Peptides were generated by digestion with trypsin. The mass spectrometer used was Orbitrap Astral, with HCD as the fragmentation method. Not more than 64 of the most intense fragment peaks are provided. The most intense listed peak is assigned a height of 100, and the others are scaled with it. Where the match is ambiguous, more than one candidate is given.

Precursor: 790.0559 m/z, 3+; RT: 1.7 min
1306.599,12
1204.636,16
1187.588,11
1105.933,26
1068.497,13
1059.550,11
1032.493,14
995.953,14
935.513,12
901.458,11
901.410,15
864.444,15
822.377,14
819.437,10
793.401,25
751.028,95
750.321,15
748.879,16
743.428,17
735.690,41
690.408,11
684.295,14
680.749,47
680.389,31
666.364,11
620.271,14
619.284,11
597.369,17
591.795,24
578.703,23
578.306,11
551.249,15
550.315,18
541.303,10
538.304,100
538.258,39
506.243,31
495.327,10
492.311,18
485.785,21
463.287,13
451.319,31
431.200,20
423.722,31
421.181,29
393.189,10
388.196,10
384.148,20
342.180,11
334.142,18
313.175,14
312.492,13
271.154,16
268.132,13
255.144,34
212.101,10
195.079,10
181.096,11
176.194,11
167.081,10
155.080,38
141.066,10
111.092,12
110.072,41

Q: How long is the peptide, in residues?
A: Its length is 16 residues.

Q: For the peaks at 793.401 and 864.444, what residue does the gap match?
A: The match is alanine (A): gap 71.043, residue mass 71.037.

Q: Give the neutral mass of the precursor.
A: 2367.146 Da; that is (m/z − 1.00728) times 3.

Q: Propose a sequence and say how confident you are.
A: [TMTpro]-GTDSQAM[Oxidation]EEEK[TMTpro]PEGHV (confidence 99%)

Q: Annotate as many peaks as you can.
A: imm. H (110.07); y4-H2O++ (212.10); y2 (255.14); b2 (463.29); y6++ (485.79); y5 (538.26); y7-H2O++ (541.30); y7++ (550.32); b3 (578.31); b5 (793.40); b6 (864.44)

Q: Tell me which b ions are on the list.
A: b2, b3, b5 and b6.